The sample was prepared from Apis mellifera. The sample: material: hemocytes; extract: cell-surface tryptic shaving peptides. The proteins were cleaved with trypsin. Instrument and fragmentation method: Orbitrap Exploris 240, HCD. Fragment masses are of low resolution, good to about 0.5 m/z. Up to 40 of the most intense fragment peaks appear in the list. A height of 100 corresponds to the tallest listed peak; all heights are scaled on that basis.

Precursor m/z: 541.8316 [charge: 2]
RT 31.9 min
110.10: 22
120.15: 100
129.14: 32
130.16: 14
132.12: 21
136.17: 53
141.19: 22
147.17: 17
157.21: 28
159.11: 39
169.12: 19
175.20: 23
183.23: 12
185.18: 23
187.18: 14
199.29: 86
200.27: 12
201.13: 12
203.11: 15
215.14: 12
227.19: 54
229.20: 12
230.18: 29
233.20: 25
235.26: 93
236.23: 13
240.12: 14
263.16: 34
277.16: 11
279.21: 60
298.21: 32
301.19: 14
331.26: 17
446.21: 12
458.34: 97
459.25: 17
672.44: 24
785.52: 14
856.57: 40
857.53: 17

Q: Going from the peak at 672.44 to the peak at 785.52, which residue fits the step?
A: Between the peaks lies a gap of 113.08, matching leucine or isoleucine (L/I), for which the residue mass is 113.08.

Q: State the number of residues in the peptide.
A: The peptide has 10 residues.

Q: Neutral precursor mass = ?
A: Neutral mass: 1081.649 Da; formula: (m/z − 1.00728) × 2.

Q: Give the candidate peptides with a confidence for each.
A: LIAIVDPVSR - 99%

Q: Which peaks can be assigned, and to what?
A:
157.21 y1-H2O
175.20 y1
199.29 a2
227.19 b2
298.21 b3
458.34 y4
459.25 y4 13C
672.44 y6
785.52 y7
856.57 y8
857.53 y8 13C

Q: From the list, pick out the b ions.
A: b2 and b3.

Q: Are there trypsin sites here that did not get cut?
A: There are none.

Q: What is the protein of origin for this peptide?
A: UDP-glucose:glycoprotein glucosyltransferase isoform X1 (LOC412198, A0A7M7ISX2), residues 1004 to 1013.